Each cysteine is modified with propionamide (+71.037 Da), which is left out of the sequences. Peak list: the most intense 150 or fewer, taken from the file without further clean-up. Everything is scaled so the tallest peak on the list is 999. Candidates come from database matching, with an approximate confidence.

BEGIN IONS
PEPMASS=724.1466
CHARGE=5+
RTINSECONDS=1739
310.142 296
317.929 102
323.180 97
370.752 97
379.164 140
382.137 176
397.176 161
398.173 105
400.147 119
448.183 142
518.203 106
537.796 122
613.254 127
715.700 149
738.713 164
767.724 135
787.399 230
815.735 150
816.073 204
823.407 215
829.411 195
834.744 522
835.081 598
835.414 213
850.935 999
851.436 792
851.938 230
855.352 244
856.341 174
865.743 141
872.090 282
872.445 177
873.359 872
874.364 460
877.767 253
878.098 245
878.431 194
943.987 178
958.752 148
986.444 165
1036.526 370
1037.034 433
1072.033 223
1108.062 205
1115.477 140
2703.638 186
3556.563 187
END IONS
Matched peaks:
y8 2+ 537.796
y14 2+ 850.935
y18 2+ 1036.526
y19 2+ 1072.033
y20 3+ 738.713
y21 3+ 767.724
y23 3+ 815.735
y24 3+ 834.744
y25 3+ 877.767
b9 873.359
b10 986.444
b11 1115.477
b3-H2O 310.142
b4-H2O 397.176
b6-H2O 613.254
b9-H2O 855.352
b9-NH3 856.341
y23 3+ isotope 816.073
y24 3+ isotope 835.081
y24 3+ 2nd isotope 835.414
y14 2+ isotope 851.436
y14 2+ 2nd isotope 851.938
b9 isotope 874.364
y25 3+ isotope 878.098
y25 3+ 2nd isotope 878.431
y18 2+ isotope 1037.034
Peptide call: EPTSSEQGGLEGSGSAAGEGKPALSEEERQEQTKR
Certainty: 90%
PTMs: none; Precursor error: +2.3 ppm; Share of listed intensity explained: 72%; Bonds covered: 10 of 34; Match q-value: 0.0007; From protein: UBX domain-containing protein 1 (UBXN1, Q04323); Residues: 63-97; Organism: Homo sapiens; Precursor neutral mass: 3615.697 Da

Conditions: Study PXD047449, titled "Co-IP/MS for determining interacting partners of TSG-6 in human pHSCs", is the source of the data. The analysed material came from Homo sapiens. enzyme=trypsin. Peptides were fragmented with HCD and the spectra were recorded on Orbitrap Fusion.